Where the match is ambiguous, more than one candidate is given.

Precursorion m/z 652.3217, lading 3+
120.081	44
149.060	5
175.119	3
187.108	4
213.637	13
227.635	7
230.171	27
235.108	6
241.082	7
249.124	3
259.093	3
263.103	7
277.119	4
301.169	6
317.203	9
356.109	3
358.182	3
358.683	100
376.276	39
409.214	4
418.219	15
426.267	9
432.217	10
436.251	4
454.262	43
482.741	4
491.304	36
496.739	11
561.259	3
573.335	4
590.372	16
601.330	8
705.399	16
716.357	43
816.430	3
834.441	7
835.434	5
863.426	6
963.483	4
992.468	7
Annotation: b4++ = 358.68, immonium F = 120.08, b4 = 716.36, b2 = 454.26, y1 = 376.28, y2 = 491.30, tag ion = 230.17, y3 = 590.37, y4 = 705.40, b6++ = 496.74, b5++ = 432.22, b1 = 317.20, a2 = 426.27, b3 = 601.33, b2++ = 227.64, internal EE-H2O = 241.08, internal FD = 263.10, y5 = 834.44, b6 = 992.47, b5 = 863.43, internal FD-CO = 235.11, b3++ = 301.17, a5 = 835.43, b2-H2O = 436.25, a3 = 573.34, y6 = 963.48, internal FE = 277.12, y5-NH3++ = 409.21, y5-H2O = 816.43, internal EE = 259.09, b7++ = 561.26, internal FE-CO = 249.12
Candidate: (+229.16)-SHFDFEEEDVDK(+229.16) (0.99)
PTMs: a TMT 6/10/11-plex tag on the N-terminus and a TMT 6/10/11-plex tag on K12; Chemical formula: C81[13C]8H129N17[15N]2O30; Precursor mass error: +3.6 ppm; Cleavages seen: 11 of 11; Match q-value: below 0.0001; Source protein: Ras GTPase-activating protein 3 (Rasa3, Q60790); Protein positions: 212-223; Order not shown by the fragments: none

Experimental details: Sample organism: Mus musculus. Sample conditions: material: spinal cord, Triton X-100 insoluble fraction; extract: 0.5% Triton X-100 insoluble fraction. enzyme=trypsin. Tandem mass spectra were obtained on Orbitrap Fusion Lumos.